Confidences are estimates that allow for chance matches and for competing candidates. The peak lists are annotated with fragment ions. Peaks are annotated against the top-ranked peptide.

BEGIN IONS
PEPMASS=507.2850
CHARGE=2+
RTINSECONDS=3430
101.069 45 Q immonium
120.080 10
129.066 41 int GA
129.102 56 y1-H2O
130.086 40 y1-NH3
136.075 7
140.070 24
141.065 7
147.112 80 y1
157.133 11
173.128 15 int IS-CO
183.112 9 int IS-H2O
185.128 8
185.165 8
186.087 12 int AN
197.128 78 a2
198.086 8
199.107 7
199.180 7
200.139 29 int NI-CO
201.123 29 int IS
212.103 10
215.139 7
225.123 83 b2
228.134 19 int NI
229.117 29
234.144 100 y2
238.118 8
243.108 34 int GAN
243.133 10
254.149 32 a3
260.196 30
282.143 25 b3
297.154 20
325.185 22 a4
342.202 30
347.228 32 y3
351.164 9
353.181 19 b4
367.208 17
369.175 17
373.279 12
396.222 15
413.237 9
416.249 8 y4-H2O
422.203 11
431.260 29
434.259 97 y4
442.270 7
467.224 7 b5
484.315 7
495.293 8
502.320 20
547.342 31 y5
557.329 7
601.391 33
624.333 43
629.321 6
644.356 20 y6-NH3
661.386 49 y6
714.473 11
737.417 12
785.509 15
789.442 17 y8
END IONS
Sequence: (-17.03)-QLGANISLSK (confidence 99%)
Modifications: cyclisation to pyroglutamate on the N-terminus
Theoretical neutral mass: 1012.5553 Da
Bonds covered: 8 of 9
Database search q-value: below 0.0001
Residues the ladder does not order: Q1-L2
Further peaks fit a co-eluting peptide: QTALVELLK (2+), giving y2 260.196, y3 373.279, y4 502.320, y5 601.391, y6 714.473, y7 785.509

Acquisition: Sample details: material: cell pellet. Proteins were proteolysed with trypsin. Acquired on Q Exactive.